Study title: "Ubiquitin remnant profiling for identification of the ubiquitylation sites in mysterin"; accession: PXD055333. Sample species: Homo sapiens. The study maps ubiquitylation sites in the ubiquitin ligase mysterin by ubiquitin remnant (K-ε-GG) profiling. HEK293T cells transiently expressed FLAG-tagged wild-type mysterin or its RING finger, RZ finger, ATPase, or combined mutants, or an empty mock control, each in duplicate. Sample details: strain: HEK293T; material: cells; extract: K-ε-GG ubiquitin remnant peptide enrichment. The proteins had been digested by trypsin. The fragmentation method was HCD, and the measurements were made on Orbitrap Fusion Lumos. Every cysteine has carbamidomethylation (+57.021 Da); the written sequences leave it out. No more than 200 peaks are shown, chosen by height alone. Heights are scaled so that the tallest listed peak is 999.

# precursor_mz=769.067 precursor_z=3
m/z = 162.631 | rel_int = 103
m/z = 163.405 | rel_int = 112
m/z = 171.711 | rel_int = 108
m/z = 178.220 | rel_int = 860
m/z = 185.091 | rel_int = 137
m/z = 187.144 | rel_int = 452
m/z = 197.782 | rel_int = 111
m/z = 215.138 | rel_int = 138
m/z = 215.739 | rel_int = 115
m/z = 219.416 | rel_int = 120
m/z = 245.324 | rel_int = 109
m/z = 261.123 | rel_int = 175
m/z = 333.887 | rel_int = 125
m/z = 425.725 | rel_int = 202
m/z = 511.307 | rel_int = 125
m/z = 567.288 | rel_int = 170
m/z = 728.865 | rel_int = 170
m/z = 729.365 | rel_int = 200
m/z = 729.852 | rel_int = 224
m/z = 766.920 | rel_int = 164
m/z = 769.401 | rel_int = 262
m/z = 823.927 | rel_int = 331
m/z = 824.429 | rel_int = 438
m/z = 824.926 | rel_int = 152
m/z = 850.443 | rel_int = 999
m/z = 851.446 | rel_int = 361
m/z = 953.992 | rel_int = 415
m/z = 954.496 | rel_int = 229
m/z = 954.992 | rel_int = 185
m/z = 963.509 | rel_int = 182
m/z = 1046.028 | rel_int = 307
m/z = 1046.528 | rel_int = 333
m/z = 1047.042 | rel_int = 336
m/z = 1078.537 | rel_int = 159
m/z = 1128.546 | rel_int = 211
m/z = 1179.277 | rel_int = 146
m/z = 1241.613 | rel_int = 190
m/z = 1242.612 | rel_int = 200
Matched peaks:
| m/z | ion |
|---|---|
| 567.288 | y5 |
| 850.443 | y8 +PSV |
| 425.725 | y8^2+ |
| 1078.537 | y10 +DI |
| 823.927 | y15^2+ |
| 953.992 | y17^2+ +PY |
| 1046.028 | y19^2+ +PS |
| 215.138 | b2 +TI |
| 187.144 | a2 |
| 185.091 | internal-PS |
| 261.123 | internal-PY |
| 824.429 | y15^2+ isotope |
| 824.926 | y15^2+ 2nd isotope |
| 851.446 | y8 isotope |
| 954.496 | y17^2+ isotope |
| 954.992 | y17^2+ 2nd isotope |
| 1046.528 | y19^2+ isotope |
Candidate peptides:
  TIPSPYPASK(gg)ADIPSVAFSSR | fairly high, 90%
Modified residues: a diglycine remnant of ubiquitin on K10
Backbone bonds with an ion: 6 of 20
Species: Homo sapiens
Measured neutral mass: 2304.179 Da